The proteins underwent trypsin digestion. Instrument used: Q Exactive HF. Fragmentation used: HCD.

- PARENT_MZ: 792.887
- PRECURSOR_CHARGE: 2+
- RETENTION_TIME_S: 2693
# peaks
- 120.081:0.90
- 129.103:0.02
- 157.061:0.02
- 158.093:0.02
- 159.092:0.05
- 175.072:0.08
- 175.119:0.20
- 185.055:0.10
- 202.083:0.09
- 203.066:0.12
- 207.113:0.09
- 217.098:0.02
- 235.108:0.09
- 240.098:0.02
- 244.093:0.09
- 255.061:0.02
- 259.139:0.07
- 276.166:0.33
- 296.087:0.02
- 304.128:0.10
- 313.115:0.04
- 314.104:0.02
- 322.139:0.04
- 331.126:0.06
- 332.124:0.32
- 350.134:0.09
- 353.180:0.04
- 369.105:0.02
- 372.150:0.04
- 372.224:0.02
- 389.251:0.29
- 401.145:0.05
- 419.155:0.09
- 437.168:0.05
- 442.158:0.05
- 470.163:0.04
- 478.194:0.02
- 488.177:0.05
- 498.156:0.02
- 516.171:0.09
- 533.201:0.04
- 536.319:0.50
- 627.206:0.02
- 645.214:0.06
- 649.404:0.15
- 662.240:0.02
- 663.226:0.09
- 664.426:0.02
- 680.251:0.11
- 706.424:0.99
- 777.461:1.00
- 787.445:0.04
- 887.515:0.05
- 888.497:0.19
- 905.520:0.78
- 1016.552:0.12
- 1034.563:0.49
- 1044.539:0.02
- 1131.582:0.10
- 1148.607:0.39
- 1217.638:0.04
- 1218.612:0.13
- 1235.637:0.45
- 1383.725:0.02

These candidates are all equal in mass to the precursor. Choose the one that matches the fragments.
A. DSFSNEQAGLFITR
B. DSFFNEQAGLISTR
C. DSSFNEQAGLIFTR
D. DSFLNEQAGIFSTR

(A)

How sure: very strong, 99%
Interpreted peaks: 175.119 = y1+ | 276.166 = y2+ | 389.251 = y3+ | 536.319 = y4+ | 649.404 = y5+ | 706.424 = y6+ | 777.461 = y7+ | 905.520 = y8+ | 1034.563 = y9+ | 1148.607 = y10+ | 1235.637 = y11+ | 203.066 = b2+ | 350.134 = b3+ | 437.168 = b4+ | 680.251 = b6+ | 158.093 = y1-NH3+ | 259.139 = y2-NH3+ | 372.224 = y3-NH3+ | 887.515 = y8-H2O+ | 888.497 = y8-NH3+ | 1016.552 = y9-H2O+ | 1131.582 = y10-NH3+ | 1218.612 = y11-NH3+ | 185.055 = b2-H2O+ | 332.124 = b3-H2O+ | 419.155 = b4-H2O+ | 533.201 = b5-H2O+ | 662.240 = b6-H2O+ | 663.226 = b6-NH3+ | 175.072 = a2+ | 322.139 = a3+ | 202.083 = int(SN) | 207.113 = int(SF-CO) | 217.098 = int(SF-H2O) | 235.108 = int(SF) | 244.093 = int(NE) | 313.115 = int(SNE-H2O) | 331.126 = int(SNE) | 372.150 = int(NEQ) | 478.194 = int(FSNE) | 120.081 = immonium F